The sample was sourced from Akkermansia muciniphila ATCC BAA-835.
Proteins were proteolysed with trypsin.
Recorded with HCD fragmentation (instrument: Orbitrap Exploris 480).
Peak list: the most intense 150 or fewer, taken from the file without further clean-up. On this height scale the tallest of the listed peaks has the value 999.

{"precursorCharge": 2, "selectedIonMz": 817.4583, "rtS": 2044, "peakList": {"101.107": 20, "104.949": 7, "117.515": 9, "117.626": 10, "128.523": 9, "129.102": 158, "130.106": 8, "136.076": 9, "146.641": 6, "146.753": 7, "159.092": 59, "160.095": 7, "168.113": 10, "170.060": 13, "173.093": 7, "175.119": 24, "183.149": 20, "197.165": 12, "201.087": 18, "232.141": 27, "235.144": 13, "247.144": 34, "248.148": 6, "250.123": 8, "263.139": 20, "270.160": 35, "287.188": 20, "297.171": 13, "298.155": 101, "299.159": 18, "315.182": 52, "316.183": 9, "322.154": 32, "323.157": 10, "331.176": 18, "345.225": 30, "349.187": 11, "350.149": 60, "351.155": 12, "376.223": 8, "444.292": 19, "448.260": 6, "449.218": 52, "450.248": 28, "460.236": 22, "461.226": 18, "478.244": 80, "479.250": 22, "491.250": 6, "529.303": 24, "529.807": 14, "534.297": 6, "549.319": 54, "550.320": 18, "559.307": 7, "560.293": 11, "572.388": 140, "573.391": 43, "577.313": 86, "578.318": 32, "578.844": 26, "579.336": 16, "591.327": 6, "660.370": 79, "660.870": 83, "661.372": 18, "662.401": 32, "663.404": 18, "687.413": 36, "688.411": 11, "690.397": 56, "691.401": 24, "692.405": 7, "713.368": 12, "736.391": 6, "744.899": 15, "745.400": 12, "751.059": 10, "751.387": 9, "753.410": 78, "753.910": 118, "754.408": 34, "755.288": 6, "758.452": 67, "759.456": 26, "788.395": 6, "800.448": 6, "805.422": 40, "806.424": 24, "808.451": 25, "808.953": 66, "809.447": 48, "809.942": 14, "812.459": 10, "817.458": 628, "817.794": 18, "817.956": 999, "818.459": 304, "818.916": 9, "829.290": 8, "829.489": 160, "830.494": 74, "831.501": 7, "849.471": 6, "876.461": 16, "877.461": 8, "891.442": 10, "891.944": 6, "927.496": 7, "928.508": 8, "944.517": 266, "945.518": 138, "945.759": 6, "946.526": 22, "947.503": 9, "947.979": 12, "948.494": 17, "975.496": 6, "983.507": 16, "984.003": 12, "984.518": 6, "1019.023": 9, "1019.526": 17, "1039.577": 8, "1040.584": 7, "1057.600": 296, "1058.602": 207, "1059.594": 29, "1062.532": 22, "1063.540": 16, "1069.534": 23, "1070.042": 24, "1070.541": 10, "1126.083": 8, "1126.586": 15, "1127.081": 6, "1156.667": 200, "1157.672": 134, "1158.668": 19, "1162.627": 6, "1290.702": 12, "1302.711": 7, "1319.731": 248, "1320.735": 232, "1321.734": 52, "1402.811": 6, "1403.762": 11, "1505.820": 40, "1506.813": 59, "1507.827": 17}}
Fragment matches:
- precursor^2+ isotope, 817.96
- precursor^2+, 817.46
- precursor^2+ 2nd isotope, 818.46
- y10, 1057.60
- y9, 944.52
- y12, 1319.73
- y12 isotope, 1320.74
- y10 isotope, 1058.60
- y11, 1156.67
- y8, 829.49
- y5, 572.39
- y9 isotope, 945.52
- y11 isotope, 1157.67
- y13^2+ isotope, 753.91
- b2-NH3, 298.16
- b4, 577.31
- y12^2+ isotope, 660.87
- b3, 478.24
- y12^2+, 660.37
- y13^2+, 753.41
- y8 isotope, 830.49
- y7, 758.45
- int. WY, 350.15
- W immonium, 159.09
- y13 isotope, 1506.81
- b5, 690.40
- a4, 549.32
- b2, 315.18
- int. WYV, 449.22
- y12 2nd isotope, 1321.73
- y5 isotope, 573.39
- y13, 1505.82
- b6, 805.42
- y6, 687.41
- y13^2+ 2nd isotope, 754.41
- int. WY-CO, 322.15
- a5, 662.40
- b4 isotope, 578.32
- y3, 345.23
- a3, 450.25
- y2, 232.14
- y7 isotope, 759.46
- precursor-H2O^2+, 808.45
- b5 isotope, 691.40
- b6 isotope, 806.42
- y1, 175.12
- y10^2+, 529.30
- y9 2nd isotope, 946.53
- b3-H2O, 460.24
- b3 isotope, 479.25
- b9, 1062.53
- int. YV, 263.14
- a1, 101.11
- a2, 287.19
- y11 2nd isotope, 1158.67
- y4, 444.29
- y12^2+ 2nd isotope, 661.37
- a4 isotope, 550.32
- a5 isotope, 663.40
- b2-NH3 isotope, 299.16
- y13 2nd isotope, 1507.83
- b7, 876.46
- b9 isotope, 1063.54
- y13-NH3^2+, 744.90
- y10^2+ isotope, 529.81
- int. YV-CO, 235.14
- b2-H2O, 297.17
- y13-NH3^2+ isotope, 745.40
- int. WY isotope, 351.16
- y6 isotope, 688.41
- b4-NH3, 560.29
- y8-NH3, 812.46
- int. WY-CO isotope, 323.16
- Y immonium, 136.08
- b8, 947.50
- b2 isotope, 316.18
- b7 isotope, 877.46
- int. YVI, 376.22
- y9-NH3 isotope, 928.51
- b5 2nd isotope, 692.41
- y9-NH3, 927.50
- y8 2nd isotope, 831.50
- b4-H2O, 559.31
- W immonium isotope, 160.10
- y12-NH3, 1302.71
- int. YVID, 491.25
- b6-NH3, 788.40
Candidate peptides:
1. KWYVIDAADKVLGR (confidence 0.99)
Modified residues: none; Elemental formula: C76H120N20O20; Calculated mass: 1632.8988 Da; Mass error: +2.0 ppm; Bond coverage: 13 of 13; Observed mass: 1632.902 Da; Order taken from the database: none